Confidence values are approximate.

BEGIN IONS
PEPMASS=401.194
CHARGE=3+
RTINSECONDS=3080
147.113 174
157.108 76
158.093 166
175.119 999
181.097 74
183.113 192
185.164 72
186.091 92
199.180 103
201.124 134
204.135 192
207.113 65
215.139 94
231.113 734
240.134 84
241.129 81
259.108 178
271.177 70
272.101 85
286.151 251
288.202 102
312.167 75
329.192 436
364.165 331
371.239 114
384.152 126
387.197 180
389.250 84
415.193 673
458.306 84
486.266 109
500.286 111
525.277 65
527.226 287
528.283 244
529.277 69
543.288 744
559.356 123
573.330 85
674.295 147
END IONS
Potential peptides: {"REEIFYC[Carbamidomethyl]GK": "99%"}
Modified residues: carbamidomethylation on C7
Molecular formula: C53H80N14O16S
Monoisotopic mass: 1200.5597 Da
Cleavages seen: 7 of 8
Protein: Aldo-keto reductase family 1 member D1 (Akr1d1, P31210)
Residues: 78-86
Residues the ladder does not order: R1-E2
Explained peaks: y1 at 147.113 | y2 at 204.135 | b2 at 286.151 | y3 at 364.165 | a3 at 387.197 | b3 at 415.193 | a4 at 500.286 | y4 at 527.226 | b4 at 528.283 | y5 at 674.295

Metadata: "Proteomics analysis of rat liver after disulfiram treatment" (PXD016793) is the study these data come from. Source organism: Rattus norvegicus. Conditions of this sample: strain: Sprague-Dawley; material: liver; treatment: none (standard diet alone); dose: 0 mg/kg body weight; medium: standard diet; time: 12 weeks. Digestion of the proteins employed trypsin. Instrument = Q Exactive; fragmentation = HCD.